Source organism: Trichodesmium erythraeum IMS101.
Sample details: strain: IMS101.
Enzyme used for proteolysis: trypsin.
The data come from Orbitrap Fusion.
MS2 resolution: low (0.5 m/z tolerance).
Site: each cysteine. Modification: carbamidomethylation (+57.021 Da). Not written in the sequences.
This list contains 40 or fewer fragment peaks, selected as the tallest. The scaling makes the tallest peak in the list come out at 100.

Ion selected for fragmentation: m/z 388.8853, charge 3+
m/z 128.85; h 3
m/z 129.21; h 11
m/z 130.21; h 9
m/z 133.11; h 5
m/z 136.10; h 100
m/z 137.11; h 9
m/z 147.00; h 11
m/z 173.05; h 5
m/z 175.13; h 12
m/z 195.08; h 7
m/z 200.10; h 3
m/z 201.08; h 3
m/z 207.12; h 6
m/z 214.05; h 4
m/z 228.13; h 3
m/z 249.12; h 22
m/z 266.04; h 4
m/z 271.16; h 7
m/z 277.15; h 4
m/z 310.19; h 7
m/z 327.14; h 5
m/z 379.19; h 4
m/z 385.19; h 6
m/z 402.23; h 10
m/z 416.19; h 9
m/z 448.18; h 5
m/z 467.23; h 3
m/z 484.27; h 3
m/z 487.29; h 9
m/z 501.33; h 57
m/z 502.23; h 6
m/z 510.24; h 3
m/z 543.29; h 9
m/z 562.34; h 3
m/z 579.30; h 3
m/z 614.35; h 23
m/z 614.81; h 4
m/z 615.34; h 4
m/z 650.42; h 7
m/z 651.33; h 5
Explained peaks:
m/z 136.10: Y immonium
m/z 501.33: y9++
m/z 249.12: a2
m/z 147.00: y1
m/z 129.21: y1-H2O
m/z 416.19: y7++
m/z 310.19: y2
m/z 277.15: b2
m/z 510.24: y4
Peptide: YLGHAISLYK [0.99]
Modified residues: none
Formula: C56H85N13O14
Calculated monoisotopic mass: 1163.6339 Da
Mass error: +0.2 ppm
Matched intensity: 54%
Backbone bonds with an ion: 6 of 9
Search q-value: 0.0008
Measured neutral mass: 1163.634 Da
Residues whose order the peaks leave open: H4-I6, S7-L8